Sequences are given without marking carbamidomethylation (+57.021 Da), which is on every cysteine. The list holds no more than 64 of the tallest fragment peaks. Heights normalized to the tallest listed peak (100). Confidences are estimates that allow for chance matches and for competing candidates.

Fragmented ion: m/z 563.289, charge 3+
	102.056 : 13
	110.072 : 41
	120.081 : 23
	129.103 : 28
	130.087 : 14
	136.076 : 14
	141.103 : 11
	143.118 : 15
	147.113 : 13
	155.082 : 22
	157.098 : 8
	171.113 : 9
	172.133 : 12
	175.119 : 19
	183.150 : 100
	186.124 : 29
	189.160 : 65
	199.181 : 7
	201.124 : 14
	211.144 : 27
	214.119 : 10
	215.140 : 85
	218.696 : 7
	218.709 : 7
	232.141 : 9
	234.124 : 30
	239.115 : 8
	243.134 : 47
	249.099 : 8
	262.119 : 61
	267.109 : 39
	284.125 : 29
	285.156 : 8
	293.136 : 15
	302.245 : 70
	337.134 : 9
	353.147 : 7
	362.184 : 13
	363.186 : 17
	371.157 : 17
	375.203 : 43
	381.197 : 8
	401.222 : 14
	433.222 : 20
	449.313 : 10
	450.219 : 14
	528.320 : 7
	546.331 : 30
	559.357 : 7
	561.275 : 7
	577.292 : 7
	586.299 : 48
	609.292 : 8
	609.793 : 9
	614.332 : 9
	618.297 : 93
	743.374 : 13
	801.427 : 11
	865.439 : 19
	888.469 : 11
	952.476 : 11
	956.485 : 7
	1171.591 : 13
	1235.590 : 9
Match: IEPIPGESPK[GG]M[Oxidation]FGR
Assignment confidence: 0.90
Chemical formula: C74H118N20O23S
Calculated mass: 1686.8399 Da
Explained intensity: 36%
Cleavages seen: 6 of 13
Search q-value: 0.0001
Source protein: Eukaryotic translation initiation factor 5B (EIF5B, O60841)
Species: Homo sapiens
Order taken from the database: I1-E2, P3-I4, P5-E7, P9-F12
Marked peaks: [(175.12, "y1+"), (232.14, "y2+"), (865.44, "y6+"), (433.22, "y6++"), (952.48, "y7+"), (1235.59, "y10+"), (618.30, "y10++"), (243.13, "b2+"), (362.18, "y3-NH3+"), (401.22, "y6-CH4SO++"), (888.47, "y7-CH4SO+"), (1171.59, "y10-CH4SO+"), (586.30, "y10-CH4SO++"), (609.29, "y10-H2O++"), (215.14, "a2+"), (284.13, "internal PGE"), (371.16, "internal PGES"), (102.06, "Imm-E"), (120.08, "Imm-F"), (609.79, "y10-H2O++ iso1")]

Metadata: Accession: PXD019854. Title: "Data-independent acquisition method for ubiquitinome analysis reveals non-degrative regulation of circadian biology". In terms of species, the sample is from Homo sapiens. Conditions of this sample: strain: U2OS; material: cells; treatment: MG132 (proteasome inhibitor); dose: 10 µM; time: 4 h; medium: DMEM with 10% fetal bovine serum; extract: diGly (K-ε-GG) antibody enrichment; fraction: pool P1. The protease used was trypsin. The mass spectrometer used was Q Exactive, with HCD as the fragmentation method.